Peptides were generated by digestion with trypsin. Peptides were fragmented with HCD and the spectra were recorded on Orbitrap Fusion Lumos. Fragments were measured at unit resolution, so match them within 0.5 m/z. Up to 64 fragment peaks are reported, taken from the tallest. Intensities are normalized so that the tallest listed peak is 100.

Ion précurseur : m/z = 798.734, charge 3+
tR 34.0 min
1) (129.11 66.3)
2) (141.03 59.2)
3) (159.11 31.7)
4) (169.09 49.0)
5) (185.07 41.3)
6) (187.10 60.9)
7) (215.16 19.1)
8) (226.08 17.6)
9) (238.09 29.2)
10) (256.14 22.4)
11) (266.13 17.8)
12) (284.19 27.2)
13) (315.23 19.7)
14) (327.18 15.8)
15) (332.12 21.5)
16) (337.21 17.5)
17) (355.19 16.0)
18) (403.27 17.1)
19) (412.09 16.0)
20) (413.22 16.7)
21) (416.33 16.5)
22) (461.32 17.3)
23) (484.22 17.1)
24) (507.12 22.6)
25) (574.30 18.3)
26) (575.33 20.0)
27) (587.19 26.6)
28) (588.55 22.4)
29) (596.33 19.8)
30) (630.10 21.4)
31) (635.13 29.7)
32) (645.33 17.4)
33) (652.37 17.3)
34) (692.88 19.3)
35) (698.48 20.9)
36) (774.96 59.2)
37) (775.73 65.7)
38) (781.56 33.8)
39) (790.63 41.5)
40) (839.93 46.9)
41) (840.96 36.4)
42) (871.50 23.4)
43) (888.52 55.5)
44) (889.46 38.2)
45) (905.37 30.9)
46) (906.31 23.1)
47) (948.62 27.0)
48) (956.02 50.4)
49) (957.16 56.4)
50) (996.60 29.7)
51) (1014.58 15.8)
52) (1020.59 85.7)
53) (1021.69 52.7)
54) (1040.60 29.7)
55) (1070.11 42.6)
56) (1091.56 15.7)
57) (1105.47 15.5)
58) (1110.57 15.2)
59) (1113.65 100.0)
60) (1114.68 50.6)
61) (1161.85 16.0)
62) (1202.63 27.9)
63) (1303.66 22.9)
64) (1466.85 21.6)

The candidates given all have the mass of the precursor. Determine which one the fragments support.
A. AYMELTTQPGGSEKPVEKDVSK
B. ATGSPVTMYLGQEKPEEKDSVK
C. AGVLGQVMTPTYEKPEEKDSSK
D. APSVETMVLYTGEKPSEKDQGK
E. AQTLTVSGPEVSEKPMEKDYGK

Answer: D (APSVETMVLYTGEKPSEKDQGK). Match counts for b and y ions: 2 for A, 2 for B, 5 for C, 20 for D and 4 for E.

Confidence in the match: 0.99
Peak labels:
y1-H2O	129.11
a2	141.03
b2	169.09
b3-H2O	238.09
b3	256.14
y3-NH3	315.23
a4	327.18
y3	332.12
b4-H2O	337.21
b4	355.19
b5	484.22
y5	575.33
y12(2+)	652.37
y14(2+)	790.63
y15(2+)	839.93
y8-NH3	871.50
y8	888.52
y8 iso1	889.46
y16(2+)	905.37
y17(2+)	956.02
y18(2+)	1020.59
y19(2+)	1070.11
b10	1091.56
y20(2+)	1113.65
y11	1202.63
y12	1303.66
y13	1466.85